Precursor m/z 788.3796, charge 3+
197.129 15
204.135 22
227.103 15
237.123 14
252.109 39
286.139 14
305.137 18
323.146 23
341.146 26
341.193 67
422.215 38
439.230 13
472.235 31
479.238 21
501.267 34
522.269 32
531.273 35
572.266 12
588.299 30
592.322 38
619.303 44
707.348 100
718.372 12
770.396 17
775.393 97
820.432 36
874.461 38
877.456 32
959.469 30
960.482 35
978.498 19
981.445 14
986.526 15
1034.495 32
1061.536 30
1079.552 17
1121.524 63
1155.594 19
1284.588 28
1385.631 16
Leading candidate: HNAVGIDLGTTYSC[Carbamidomethyl]VGVFMHGK
Confidence: secure, 99%
Modifications: carbamidomethylation on C14; Monoisotopic mass: 2362.1198 Da; Error: -1.2 ppm; Intensity explained: 78%; Backbone bonds with an ion: 19 of 21; Stretches of unproven order: H1-N2, G21-K22
What each peak is: y2 204.135; y3 341.193; y4 472.235; y5 619.303; y6 718.372; y7 775.393; y8 874.461; y9 1034.495; y10 1121.524; y11 1284.588; y12 1385.631; b2 252.109; b3 323.146; b4 422.215; b5 479.238; b6 592.322; b7 707.348; b8 820.432; b9 877.456; b9^2 439.230; b10 978.498; b11 1079.552; b3-18 305.137; b10-18 960.482; b11-18 1061.536; b11-18^2 531.273; internal GID 286.139

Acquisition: Digested with trypsin. Fragmentation was done with HCD.